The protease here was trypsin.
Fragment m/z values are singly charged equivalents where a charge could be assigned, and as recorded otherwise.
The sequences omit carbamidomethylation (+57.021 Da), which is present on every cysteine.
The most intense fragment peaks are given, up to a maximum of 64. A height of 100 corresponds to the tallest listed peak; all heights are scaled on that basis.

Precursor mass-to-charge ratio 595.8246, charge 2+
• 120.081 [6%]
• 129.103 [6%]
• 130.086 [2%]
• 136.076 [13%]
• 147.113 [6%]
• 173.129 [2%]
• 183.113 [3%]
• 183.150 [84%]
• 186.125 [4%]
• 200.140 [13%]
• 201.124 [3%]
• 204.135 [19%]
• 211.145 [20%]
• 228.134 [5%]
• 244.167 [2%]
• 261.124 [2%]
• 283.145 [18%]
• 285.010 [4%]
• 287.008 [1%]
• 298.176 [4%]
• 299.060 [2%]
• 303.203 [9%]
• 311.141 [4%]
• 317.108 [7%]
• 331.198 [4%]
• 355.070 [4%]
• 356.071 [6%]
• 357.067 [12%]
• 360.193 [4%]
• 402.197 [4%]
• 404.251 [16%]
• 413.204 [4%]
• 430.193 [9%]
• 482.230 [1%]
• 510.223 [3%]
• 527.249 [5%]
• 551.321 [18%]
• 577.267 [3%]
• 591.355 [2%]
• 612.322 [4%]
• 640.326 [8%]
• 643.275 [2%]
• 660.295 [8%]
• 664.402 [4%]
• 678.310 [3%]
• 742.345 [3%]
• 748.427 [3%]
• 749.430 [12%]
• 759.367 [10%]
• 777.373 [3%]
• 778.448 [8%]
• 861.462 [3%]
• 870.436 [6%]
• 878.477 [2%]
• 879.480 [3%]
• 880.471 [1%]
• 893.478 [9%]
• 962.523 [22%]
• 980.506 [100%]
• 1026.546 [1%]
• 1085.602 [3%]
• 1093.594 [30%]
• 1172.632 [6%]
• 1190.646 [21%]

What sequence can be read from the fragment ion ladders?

The precursor sits at m/z 595.8246 with charge 2+, so the neutral mass is 1189.635 Da.

y-ion series, C-terminus onward, starting at 19.018 (water plus a proton):
y1 147.113: +128.095 = K
y2 204.135: +57.022 = G
y3 303.203: +99.068 = V
y4 404.251: +101.048 = T
y5 551.321: +147.070 = F
y6 664.402: +113.081 = L/I
y7 778.448: +114.046 = N
y8 893.478: +115.030 = D
y9 980.506: +87.028 = S
y10 1093.594: +113.088 = L/I
Delta (MH+ - last y): 97.05 = P

b ladder (N-terminus first), start = proton (1.007):
b2 211.145: +210.138 = possibly L/I + P (order not shown)
b3 298.176: +87.031 = S
b4 413.204: +115.028 = D
b5 527.249: +114.045 = N
b6 640.326: +113.077 = L/I

The matched peptide is PISDNIFTVGK, calculated mass 1189.634 Da. These steps cannot tell L from I.

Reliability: 99%
Marked peaks: imm F at 120.08, y1-H2O at 129.10, y1-NH3 at 130.09, y1 at 147.11, internal IS-CO at 173.13, internal IS-H2O at 183.11, a2 at 183.15, y2-H2O at 186.13, internal NI-CO at 200.14, internal IS at 201.12, y2 at 204.14, b2 at 211.15, internal NI at 228.13, b3 at 298.18, y3 at 303.20, internal SDN at 317.11, y4 at 404.25, b4 at 413.20, internal ISDN at 430.19, b5-NH3 at 510.22, b5 at 527.25, y5 at 551.32, b6 at 640.33, y6 at 664.40, y7 at 778.45, b8-H2O at 870.44, y8 at 893.48, y9 at 980.51, y10 at 1093.59, precursor at 1190.65